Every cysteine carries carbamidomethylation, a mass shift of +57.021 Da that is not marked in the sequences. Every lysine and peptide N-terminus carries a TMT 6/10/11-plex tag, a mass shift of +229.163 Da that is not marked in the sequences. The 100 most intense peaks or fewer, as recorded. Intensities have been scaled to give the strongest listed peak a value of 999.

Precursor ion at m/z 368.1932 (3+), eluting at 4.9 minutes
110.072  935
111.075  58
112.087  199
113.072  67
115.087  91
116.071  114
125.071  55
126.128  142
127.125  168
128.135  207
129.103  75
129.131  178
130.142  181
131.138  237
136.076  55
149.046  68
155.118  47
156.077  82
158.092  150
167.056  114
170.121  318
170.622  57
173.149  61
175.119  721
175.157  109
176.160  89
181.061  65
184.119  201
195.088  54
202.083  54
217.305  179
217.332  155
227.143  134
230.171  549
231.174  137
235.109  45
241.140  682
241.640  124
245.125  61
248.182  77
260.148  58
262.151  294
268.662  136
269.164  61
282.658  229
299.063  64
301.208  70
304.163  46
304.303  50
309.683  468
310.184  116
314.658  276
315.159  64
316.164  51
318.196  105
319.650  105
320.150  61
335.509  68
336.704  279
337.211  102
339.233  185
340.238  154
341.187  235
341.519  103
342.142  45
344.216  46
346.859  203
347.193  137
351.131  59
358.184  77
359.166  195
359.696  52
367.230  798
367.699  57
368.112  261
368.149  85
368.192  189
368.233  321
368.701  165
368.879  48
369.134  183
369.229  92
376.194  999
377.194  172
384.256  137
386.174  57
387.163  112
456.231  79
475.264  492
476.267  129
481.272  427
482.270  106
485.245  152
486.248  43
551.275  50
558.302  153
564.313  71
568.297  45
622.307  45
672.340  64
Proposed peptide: HNM(ox)VNSR
How sure: firm
Chemical formula: C41[13C]4H76N15[15N]O14S
Error: +2.3 ppm
Share of listed intensity explained: 54%
Backbone bonds with an ion: 6 of 6
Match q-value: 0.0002
Protein's organism: Rattus norvegicus
Neutral mass: 1101.558 Da
Marked peaks: 110.072 is imm. H, 111.075 is imm. H 13C, 112.087 is imm. R-NH3, 126.128 is reporter, 127.125 is reporter, 128.135 is reporter, 129.131 is reporter, 130.142 is reporter, 131.138 is reporter, 158.092 is y1-NH3, 175.119 is y1, 184.119 is b1 2+, 202.083 is int(NS), 230.171 is whole tag, 231.174 is whole tag 13C, 241.140 is b2 2+, 241.640 is b2 2+ 13C, 245.125 is y2-NH3, 262.151 is y2, 314.658 is b3 2+, 315.159 is b3 2+ 13C, 339.233 is a1, 346.859 is precursor-CH4SO 3+, 347.193 is precursor-CH4SO 3+ 13C, 358.184 is y3-H2O, 359.166 is y3-NH3, 368.192 is precursor 3+, 376.194 is y3, 377.194 is y3 13C, 475.264 is y4, 476.267 is y4 13C, 481.272 is b2, 558.302 is y5-CH4SO, 564.313 is b3-CH4SO, 622.307 is y5, 672.340 is y6-CH4SO

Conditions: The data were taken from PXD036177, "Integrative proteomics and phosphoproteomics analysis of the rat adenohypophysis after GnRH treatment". The sample was obtained from Rattus norvegicus. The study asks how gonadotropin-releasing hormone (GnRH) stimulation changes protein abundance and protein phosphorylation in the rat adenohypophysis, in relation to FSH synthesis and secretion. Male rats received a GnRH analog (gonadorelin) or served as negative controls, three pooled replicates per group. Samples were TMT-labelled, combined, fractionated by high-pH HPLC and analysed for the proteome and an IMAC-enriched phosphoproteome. Experimental condition: material: adenohypophysis; multiplexed conditions: negative control and GnRH (gonadorelin) treated. The protease here was trypsin. Mass spectrometer Q Exactive HF, fragmentation HCD.